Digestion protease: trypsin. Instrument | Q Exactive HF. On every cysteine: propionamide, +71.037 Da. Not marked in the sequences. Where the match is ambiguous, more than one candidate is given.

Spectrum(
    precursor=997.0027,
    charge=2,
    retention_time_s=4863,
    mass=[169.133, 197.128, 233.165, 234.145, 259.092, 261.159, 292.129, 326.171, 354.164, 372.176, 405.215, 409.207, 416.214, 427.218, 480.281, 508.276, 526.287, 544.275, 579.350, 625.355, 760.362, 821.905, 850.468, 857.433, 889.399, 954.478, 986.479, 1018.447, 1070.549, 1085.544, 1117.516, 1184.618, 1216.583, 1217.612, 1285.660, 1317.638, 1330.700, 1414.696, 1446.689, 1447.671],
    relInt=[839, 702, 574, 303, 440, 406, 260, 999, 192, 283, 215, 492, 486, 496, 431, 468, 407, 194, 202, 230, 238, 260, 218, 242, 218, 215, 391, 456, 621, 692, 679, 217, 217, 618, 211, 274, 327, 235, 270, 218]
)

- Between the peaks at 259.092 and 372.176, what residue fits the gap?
  The gap is 113.084, which matches leucine or isoleucine (L/I), residue mass 113.084.

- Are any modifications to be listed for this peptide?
  No modification to report.

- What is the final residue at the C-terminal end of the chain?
  K (lysine).

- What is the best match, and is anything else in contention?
  * EELYQLFGYGDVVFVSK, very high

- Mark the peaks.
  234.145 → y2
259.092 → b2
354.164 → b3-H2O
372.176 → b3
405.215 → internal LYQ
480.281 → y4
579.350 → y5
850.468 → y8
1070.549 → y10
1217.612 → y11
1330.700 → y12

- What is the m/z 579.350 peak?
  Identity of m/z 579.350: y5 - the last 5 residues (VFVSK), charge 1+.

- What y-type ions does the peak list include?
  y2, y4, y5, y8, y10, y11 and y12.